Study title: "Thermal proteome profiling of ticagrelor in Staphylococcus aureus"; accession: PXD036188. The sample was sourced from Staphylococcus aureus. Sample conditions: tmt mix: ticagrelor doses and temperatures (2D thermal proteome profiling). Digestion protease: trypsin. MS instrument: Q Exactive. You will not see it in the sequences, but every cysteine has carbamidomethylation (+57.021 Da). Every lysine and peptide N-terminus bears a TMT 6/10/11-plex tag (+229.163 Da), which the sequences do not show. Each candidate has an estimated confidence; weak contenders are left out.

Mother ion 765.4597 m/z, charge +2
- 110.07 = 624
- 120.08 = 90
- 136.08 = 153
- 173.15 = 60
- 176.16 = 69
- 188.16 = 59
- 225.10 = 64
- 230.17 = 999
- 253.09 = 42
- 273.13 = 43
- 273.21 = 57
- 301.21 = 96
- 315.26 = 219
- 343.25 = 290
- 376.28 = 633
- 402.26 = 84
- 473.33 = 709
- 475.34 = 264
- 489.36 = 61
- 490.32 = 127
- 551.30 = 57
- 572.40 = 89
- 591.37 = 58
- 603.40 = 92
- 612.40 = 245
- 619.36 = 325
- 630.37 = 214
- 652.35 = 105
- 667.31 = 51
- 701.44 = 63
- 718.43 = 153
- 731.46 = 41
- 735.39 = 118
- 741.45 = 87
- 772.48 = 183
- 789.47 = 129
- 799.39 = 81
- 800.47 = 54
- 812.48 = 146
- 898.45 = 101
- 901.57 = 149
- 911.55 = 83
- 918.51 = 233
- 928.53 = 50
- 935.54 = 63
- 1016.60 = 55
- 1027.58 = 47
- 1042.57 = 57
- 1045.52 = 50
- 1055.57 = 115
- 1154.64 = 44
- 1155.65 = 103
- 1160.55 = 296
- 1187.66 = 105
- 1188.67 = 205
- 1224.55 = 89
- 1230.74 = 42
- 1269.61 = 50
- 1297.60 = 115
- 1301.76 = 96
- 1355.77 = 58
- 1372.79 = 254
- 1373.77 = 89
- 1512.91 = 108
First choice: IFEVAEHVK
Assignment confidence: 99%
Mods: only the fixed ones
Elemental formula: C66[13C]8H118N14[15N]2O18
Monoisotopic mass: 1528.9019 Da
Error: +1.9 ppm
Share of listed intensity explained: 52%
Bond coverage: 8 of 8
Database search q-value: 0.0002
Measured neutral mass: 1528.905 Da
Order not shown by the fragments: none
Peak labels: H immonium 110.07; F immonium 120.08; cleaved tag 230.17; a1 315.26; b1 343.25; y1 376.28; y2 475.34; b2 490.32; a3 591.37; y3 612.40; b3 619.36; b4 718.43; y4 741.45; b5 789.47; y5 812.48; y6 911.55; b6 918.51; a7 1027.58; b7 1055.57; b8 1154.64; y8 1187.66